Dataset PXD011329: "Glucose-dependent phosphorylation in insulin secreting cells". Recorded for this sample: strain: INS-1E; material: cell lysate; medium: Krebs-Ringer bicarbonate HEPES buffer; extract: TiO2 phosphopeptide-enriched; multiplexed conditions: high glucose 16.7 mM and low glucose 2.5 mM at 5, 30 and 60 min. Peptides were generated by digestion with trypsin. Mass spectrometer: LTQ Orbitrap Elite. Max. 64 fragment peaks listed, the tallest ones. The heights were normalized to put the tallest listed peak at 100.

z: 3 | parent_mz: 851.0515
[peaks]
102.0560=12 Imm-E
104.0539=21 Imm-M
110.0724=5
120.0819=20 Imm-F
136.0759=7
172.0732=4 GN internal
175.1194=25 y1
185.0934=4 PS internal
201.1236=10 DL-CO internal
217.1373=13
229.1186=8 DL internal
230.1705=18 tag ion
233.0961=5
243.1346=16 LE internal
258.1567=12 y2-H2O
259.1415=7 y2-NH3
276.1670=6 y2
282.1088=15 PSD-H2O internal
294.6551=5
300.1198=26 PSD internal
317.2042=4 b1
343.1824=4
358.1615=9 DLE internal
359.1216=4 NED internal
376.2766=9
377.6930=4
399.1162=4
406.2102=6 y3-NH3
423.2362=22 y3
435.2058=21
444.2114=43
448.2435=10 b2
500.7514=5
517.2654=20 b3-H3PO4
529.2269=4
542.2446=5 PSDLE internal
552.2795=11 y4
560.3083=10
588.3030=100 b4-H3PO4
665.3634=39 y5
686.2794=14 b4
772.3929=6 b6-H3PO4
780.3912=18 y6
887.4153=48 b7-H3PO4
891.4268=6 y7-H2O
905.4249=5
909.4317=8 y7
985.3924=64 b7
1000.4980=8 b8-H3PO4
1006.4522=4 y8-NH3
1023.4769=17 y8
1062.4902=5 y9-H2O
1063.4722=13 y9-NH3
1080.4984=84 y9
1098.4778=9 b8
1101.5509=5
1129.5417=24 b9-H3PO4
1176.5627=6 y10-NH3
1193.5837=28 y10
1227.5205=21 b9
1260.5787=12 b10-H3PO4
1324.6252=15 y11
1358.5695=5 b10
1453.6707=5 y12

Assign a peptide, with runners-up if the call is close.
[+229.1629]-SMS[+79.9663]APSDLEMIGNEDLEFTR
Reliability: 0.99

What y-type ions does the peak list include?
y1, y2, y3, y4, y5, y6, y7, y8, y9, y10, y11 and y12.